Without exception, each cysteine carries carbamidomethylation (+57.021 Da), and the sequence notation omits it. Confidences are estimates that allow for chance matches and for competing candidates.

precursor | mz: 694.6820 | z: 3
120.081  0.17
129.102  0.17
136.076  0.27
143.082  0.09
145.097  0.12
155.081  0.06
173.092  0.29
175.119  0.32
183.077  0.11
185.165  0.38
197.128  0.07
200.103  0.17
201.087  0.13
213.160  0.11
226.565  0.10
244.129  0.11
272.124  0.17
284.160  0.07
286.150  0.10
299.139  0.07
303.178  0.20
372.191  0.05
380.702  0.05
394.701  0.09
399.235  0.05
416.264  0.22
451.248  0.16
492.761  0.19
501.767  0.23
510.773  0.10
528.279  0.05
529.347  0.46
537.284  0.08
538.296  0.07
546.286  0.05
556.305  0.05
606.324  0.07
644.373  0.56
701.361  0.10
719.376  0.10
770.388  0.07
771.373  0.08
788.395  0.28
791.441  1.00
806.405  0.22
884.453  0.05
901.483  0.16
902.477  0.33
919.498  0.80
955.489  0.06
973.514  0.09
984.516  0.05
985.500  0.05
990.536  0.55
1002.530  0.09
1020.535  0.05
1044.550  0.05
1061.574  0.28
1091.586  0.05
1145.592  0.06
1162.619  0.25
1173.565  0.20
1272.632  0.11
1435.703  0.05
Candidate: IVDGVYYVGVNDRDTHLF
ID confidence: 75%
Competing matches: something else (25%)
Identified fragments: 120.081 -> immonium F | 136.076 -> immonium Y | 185.165 -> a2 | 213.160 -> b2 | 394.701 -> y6++ | 770.388 -> y6-H2O | 771.373 -> y6-NH3 | 788.395 -> y6 | 1173.565 -> y10 | 1272.632 -> y11 | 1435.703 -> y12

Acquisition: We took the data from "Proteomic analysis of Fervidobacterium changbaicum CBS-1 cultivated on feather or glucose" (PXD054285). organism=Fervidobacterium changbaicum. Sample conditions: strain: CBS-1; genome: CP026721. Protease for the digest: trypsin. Measured on Orbitrap Exploris 480.